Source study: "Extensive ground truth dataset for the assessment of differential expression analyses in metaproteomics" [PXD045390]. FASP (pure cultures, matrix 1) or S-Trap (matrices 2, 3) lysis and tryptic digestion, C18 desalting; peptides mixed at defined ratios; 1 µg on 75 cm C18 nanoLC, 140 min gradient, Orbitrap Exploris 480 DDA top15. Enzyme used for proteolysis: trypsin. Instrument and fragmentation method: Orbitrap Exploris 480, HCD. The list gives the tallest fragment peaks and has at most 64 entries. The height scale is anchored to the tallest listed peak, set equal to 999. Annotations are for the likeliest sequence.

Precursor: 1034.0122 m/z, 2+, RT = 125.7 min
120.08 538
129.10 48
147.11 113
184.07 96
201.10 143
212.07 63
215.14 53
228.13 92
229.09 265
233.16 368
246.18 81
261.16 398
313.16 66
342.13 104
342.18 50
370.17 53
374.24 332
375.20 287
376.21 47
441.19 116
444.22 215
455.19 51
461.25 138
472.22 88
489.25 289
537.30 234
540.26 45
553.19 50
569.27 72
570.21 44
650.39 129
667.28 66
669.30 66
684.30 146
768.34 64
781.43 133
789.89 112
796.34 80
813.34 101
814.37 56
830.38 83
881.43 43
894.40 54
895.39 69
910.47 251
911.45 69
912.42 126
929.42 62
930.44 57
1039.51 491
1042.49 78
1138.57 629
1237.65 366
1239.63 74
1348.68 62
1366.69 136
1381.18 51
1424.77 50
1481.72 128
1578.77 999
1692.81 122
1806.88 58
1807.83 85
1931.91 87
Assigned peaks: y1 +K at 147.11, y2 +V at 246.18, y4 +GA at 374.24, y5 +Y at 537.30, y6 +L at 650.39, y7 +M at 781.43, y8 +E at 910.47, y9 +E at 1039.51, y10 +V at 1138.57, y11 +V at 1237.65, y12 +E at 1366.69, y13 +D at 1481.72, y14 +P at 1578.77, y14++ at 789.89, y15 +N at 1692.81, y16 +N at 1806.88, b2 +FL at 261.16, b3 +N at 375.20, b4 +N at 489.25, b7 +PDE at 830.38, y1-H2O at 129.10, y12-H2O at 1348.68, b4-NH3 at 472.22, b5-NH3 at 569.27, b6-NH3 at 684.30, b7-NH3 at 813.34, b8-NH3 at 912.42, a2 at 233.16, a4 at 461.25, internal NN-CO at 201.10, internal LN at 228.13, internal NN at 229.09, internal PDE at 342.13, internal LNN at 342.18, internal PDEVV at 540.26, imm. F at 120.08
Likeliest peptide: FLNNPDEVVEEMLYGAVK [99%]
Mods: none | Formula: C93H143N21O30S | Calculated monoisotopic mass: 2066.0030 Da | Cleavages seen: 15 of 17 | Order not shown by the fragments: F1-L2, G15-A16